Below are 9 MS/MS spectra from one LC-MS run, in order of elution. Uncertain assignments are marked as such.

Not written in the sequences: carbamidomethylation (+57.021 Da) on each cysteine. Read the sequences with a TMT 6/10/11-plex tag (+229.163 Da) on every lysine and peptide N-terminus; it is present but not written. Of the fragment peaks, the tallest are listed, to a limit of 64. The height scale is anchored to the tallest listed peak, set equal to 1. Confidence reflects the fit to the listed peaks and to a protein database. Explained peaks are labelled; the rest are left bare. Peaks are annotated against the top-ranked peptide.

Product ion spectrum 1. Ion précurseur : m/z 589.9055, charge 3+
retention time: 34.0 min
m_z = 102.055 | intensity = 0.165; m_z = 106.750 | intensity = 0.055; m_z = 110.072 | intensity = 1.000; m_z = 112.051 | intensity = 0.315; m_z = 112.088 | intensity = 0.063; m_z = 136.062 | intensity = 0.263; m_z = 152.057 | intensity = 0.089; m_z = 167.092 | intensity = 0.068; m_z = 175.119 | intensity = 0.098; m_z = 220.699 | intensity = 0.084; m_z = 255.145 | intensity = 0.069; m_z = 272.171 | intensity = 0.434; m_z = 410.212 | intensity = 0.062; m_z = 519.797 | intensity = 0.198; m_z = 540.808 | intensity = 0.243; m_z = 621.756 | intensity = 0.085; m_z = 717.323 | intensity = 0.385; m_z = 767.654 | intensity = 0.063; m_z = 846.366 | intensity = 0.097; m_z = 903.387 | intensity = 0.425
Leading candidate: no reliable match

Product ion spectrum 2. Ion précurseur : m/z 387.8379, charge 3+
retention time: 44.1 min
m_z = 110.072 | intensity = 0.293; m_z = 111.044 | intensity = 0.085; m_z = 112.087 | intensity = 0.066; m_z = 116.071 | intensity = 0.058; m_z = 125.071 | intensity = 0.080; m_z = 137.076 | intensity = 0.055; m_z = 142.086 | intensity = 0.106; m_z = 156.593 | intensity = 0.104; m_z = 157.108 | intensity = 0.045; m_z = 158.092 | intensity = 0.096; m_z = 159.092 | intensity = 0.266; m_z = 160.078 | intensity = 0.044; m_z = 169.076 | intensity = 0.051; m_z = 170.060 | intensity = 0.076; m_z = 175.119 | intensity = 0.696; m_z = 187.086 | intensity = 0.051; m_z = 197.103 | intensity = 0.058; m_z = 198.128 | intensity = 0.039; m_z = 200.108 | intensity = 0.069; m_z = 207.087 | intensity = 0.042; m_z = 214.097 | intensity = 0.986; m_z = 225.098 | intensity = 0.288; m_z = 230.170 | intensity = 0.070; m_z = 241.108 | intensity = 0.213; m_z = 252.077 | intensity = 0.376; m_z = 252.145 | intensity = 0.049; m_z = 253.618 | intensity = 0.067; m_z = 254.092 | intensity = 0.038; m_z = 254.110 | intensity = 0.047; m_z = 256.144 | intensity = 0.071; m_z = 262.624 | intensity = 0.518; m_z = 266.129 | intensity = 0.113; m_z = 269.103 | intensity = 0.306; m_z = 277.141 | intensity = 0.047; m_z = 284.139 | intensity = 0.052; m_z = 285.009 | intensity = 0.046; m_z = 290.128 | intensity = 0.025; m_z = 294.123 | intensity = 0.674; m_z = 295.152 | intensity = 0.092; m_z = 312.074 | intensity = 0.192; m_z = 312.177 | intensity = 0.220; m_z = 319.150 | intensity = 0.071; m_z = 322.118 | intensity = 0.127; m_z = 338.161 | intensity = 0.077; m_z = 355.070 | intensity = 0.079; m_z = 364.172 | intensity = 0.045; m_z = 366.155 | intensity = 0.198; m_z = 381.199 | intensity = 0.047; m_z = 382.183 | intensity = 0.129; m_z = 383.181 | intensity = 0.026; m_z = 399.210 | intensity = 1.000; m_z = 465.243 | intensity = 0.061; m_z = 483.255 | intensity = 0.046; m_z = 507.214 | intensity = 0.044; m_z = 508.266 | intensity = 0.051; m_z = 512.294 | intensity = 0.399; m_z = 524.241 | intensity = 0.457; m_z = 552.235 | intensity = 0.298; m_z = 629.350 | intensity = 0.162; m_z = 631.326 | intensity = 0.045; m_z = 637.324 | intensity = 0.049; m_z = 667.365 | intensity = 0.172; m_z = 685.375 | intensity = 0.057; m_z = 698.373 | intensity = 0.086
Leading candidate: no peptide assigned

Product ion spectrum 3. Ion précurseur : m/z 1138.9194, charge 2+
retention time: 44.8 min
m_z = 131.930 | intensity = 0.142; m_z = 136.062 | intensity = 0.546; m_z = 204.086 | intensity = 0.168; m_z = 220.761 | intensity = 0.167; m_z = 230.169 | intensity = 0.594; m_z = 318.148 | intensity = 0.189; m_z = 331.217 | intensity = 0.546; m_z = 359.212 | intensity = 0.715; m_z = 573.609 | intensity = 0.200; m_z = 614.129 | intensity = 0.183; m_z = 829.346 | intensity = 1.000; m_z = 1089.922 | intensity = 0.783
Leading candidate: unassigned

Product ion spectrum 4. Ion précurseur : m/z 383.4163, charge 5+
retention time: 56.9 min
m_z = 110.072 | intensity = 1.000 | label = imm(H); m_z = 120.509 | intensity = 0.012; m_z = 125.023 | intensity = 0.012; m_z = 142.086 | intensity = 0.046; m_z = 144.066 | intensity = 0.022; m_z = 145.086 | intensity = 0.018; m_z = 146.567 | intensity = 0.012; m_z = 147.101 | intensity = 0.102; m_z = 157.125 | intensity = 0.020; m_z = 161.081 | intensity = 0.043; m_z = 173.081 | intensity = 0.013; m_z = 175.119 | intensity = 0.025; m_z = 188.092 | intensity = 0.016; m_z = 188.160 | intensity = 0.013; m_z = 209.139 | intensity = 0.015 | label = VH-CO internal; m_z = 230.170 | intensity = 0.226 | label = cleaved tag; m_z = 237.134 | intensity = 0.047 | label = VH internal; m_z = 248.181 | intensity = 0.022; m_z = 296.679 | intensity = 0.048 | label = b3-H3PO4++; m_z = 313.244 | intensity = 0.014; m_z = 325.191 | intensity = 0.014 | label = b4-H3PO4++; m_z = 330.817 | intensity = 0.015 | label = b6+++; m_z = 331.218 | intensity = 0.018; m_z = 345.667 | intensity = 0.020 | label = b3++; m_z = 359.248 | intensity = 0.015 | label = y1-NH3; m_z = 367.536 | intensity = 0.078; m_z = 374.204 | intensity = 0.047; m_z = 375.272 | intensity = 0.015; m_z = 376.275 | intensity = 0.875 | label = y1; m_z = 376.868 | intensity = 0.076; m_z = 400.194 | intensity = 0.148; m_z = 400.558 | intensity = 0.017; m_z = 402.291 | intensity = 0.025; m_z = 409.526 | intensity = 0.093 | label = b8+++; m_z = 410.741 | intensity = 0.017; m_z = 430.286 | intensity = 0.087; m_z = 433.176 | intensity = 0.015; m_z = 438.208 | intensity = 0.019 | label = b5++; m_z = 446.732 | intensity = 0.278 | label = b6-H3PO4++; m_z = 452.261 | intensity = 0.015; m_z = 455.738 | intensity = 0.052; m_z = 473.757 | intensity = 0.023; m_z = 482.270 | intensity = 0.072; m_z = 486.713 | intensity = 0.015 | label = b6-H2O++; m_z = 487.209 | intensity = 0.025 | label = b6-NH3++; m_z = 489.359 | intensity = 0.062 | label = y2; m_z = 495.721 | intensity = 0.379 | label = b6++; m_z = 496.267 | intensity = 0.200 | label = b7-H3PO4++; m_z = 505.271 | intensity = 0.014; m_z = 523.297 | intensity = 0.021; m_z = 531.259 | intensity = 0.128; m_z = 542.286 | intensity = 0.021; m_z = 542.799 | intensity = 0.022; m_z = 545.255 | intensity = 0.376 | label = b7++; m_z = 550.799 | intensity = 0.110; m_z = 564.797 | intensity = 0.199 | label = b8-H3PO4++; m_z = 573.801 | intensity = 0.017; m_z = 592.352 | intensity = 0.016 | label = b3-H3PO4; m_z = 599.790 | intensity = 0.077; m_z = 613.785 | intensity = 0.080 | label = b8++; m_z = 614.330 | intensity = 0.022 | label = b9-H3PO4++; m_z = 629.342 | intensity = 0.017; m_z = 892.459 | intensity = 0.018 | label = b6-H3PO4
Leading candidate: RHS(+79.97)GQDVHVVLK, probability 99%
Molecular formula: C75[13C]8H140N23[15N]2O24P
Theoretical neutral mass: 1912.0450 Da
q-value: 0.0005

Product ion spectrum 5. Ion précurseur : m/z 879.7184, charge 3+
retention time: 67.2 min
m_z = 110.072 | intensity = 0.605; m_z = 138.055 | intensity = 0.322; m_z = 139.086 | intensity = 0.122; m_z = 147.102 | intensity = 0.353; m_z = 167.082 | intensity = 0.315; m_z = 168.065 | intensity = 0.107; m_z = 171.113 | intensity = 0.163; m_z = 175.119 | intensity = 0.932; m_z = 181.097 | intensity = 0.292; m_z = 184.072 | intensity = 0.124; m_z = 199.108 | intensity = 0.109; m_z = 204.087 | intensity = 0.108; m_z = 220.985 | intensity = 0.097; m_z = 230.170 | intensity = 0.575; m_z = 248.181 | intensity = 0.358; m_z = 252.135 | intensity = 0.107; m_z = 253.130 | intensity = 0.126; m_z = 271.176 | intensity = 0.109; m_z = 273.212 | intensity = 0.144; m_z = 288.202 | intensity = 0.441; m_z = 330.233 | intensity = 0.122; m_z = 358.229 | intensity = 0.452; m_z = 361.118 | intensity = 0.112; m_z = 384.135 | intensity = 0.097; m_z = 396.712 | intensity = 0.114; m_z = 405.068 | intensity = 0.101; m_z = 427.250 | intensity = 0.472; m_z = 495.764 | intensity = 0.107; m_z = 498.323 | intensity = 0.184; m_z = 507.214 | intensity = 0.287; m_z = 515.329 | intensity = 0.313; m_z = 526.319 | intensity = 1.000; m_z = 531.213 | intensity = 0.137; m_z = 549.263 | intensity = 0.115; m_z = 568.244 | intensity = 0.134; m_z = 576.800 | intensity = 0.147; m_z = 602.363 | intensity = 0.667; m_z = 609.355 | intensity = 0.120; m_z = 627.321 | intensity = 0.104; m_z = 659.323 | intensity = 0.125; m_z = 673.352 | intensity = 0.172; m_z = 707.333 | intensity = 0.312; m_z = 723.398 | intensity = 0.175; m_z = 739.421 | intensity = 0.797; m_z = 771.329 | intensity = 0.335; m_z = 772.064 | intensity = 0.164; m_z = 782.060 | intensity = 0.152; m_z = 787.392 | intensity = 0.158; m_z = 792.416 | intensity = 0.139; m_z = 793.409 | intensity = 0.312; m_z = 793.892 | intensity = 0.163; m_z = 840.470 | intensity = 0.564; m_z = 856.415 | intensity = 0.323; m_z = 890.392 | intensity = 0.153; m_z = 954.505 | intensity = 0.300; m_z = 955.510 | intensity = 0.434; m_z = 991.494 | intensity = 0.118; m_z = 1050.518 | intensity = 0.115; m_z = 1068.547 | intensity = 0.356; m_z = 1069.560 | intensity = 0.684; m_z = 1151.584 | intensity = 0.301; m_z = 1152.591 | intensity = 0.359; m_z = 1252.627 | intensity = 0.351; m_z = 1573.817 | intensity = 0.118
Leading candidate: unidentified

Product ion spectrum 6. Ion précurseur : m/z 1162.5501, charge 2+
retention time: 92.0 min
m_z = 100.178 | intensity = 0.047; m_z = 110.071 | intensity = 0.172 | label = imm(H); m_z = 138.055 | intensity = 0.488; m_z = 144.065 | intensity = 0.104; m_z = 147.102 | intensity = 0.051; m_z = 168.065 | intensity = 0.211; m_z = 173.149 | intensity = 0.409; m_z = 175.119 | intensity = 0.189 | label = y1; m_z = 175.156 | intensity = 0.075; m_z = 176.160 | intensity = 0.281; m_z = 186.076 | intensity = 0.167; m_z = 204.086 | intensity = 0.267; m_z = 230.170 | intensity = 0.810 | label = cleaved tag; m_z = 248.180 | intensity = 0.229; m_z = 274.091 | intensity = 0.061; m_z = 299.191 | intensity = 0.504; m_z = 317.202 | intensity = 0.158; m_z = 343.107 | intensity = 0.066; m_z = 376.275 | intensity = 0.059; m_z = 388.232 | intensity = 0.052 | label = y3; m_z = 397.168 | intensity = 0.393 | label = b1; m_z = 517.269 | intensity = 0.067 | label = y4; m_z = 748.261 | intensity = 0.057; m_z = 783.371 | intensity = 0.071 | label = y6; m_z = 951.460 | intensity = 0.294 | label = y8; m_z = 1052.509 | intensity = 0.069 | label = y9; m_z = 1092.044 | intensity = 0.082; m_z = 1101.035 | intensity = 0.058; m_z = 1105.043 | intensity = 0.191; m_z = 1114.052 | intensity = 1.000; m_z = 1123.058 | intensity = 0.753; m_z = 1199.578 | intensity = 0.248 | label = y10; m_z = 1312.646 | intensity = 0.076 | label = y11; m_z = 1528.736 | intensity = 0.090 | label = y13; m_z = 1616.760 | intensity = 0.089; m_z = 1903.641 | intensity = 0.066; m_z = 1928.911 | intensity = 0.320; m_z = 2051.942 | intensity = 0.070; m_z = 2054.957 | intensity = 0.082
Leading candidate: S(+79.97)PTNSSEIFTPAHEENVR, probability 90%
Molecular formula: C93[13C]4H152N26[15N]O37P
Theoretical neutral mass: 2323.0685 Da
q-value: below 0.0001

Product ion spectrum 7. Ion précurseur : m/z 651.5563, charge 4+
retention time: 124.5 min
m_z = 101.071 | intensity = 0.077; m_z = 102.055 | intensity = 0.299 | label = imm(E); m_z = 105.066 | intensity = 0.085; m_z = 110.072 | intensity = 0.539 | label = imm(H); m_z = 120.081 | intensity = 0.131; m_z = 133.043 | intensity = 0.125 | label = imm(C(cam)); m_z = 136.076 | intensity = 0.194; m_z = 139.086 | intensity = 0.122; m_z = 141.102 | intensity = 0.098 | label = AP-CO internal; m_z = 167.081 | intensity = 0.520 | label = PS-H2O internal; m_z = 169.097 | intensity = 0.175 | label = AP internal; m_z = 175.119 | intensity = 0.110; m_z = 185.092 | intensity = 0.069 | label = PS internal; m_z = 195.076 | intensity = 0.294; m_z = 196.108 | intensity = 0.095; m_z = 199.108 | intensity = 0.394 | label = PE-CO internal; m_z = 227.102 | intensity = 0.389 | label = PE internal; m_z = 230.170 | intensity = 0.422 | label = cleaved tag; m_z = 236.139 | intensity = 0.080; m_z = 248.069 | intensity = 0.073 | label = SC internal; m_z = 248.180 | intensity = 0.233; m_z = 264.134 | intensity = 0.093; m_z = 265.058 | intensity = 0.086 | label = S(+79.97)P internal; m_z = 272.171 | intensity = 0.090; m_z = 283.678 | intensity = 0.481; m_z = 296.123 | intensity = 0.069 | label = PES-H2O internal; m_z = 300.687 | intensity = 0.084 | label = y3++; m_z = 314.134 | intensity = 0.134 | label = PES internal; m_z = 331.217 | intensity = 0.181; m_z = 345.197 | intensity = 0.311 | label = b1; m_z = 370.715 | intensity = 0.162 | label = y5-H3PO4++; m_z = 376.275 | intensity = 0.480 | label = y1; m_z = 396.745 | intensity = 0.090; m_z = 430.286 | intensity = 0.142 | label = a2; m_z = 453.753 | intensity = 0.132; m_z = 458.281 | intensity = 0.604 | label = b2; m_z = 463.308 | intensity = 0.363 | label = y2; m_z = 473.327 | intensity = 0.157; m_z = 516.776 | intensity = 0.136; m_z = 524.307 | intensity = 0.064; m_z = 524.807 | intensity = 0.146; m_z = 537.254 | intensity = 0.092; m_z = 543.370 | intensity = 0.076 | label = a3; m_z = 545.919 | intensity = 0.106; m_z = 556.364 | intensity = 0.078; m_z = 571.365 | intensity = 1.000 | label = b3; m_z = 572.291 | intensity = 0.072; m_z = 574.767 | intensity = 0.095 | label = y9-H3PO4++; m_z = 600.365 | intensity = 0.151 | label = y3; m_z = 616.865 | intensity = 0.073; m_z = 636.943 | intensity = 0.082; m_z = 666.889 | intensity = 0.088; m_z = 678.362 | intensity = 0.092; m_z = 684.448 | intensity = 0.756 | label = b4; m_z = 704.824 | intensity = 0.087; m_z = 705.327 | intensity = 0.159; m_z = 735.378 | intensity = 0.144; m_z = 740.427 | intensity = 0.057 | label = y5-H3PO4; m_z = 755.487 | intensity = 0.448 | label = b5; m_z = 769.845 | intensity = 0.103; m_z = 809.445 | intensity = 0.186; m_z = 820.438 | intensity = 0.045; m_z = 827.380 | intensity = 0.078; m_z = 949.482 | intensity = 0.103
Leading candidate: DIILAPESCEGS(+79.97)PSS(+79.97)AHSK, probability 60% or DIILAPESCEGSPS(+79.97)S(+79.97)AHSK, probability 35%

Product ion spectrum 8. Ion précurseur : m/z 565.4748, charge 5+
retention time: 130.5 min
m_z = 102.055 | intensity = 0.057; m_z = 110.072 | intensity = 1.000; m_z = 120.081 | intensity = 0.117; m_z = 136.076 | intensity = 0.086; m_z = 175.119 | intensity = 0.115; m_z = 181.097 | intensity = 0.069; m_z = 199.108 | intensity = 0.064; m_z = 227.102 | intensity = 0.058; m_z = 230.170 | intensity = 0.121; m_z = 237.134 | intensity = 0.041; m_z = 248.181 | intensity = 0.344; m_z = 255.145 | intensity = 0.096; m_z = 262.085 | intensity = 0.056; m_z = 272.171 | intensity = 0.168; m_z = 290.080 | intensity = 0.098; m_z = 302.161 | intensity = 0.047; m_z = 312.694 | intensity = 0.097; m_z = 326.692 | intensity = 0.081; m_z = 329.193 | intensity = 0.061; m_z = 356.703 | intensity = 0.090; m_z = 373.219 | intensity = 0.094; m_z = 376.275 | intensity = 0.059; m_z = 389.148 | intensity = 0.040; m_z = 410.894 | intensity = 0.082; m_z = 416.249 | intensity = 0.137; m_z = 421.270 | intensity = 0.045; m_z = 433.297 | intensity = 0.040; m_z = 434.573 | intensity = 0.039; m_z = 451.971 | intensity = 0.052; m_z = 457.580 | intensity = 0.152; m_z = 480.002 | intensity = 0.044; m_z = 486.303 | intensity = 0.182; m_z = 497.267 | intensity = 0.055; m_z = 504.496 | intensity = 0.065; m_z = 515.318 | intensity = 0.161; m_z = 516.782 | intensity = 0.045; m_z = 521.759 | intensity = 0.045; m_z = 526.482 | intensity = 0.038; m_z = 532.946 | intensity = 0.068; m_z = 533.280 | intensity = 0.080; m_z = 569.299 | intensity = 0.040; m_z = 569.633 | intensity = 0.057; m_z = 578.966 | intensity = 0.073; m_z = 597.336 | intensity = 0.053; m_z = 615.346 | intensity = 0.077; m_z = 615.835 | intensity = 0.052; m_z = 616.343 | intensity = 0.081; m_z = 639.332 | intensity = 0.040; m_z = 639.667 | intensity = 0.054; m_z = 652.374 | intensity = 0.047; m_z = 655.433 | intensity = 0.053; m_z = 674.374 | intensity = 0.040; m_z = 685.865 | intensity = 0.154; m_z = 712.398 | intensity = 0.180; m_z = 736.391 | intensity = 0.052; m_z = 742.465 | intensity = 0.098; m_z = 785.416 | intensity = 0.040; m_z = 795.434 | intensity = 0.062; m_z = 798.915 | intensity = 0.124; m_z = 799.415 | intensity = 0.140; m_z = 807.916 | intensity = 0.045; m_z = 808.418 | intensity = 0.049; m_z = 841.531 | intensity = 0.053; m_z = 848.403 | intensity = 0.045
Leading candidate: no reliable match

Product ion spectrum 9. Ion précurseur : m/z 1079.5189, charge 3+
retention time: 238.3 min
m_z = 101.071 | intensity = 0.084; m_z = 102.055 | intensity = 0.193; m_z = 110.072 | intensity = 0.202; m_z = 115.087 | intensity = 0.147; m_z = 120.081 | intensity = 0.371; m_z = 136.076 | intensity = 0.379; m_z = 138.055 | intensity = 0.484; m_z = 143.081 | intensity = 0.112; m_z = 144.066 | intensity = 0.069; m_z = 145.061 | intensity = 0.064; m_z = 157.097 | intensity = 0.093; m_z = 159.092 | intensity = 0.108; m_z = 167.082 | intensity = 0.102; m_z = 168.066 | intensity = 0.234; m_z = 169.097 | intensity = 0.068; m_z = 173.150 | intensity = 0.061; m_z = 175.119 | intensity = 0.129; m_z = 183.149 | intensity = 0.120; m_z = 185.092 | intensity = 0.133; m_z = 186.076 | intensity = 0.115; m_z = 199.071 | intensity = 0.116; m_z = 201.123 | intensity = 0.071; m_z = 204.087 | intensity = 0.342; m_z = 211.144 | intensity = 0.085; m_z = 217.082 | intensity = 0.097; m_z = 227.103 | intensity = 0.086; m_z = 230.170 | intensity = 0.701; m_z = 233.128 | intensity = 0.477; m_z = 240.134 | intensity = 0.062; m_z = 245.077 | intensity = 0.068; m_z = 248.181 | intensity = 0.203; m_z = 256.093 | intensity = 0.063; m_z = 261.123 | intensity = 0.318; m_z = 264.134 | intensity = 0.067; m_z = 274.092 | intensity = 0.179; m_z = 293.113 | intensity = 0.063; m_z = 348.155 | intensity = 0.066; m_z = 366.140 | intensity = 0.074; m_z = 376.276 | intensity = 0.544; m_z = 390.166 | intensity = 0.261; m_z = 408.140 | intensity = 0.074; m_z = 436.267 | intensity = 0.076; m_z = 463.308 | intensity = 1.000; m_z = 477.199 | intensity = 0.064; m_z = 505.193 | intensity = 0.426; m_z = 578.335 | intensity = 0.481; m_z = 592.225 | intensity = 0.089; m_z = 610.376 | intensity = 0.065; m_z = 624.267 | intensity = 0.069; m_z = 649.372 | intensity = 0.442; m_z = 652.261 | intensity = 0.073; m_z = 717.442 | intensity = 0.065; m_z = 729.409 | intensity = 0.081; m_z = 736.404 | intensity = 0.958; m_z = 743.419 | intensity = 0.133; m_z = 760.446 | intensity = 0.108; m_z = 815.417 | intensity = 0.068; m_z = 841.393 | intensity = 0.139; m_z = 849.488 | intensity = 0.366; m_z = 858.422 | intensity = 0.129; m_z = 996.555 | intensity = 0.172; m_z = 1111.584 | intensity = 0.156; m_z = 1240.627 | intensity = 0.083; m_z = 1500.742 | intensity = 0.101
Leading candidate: no confident match

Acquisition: Organism of origin: Mus musculus. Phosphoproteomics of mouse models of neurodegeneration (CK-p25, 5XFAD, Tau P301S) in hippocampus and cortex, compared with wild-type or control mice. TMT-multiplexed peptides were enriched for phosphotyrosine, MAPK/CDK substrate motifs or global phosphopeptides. The sample: method: TMT labelled, phosphopeptide enrichment, LC-MS/MS. The protease used was trypsin. MS2 fragmentation method: HCD.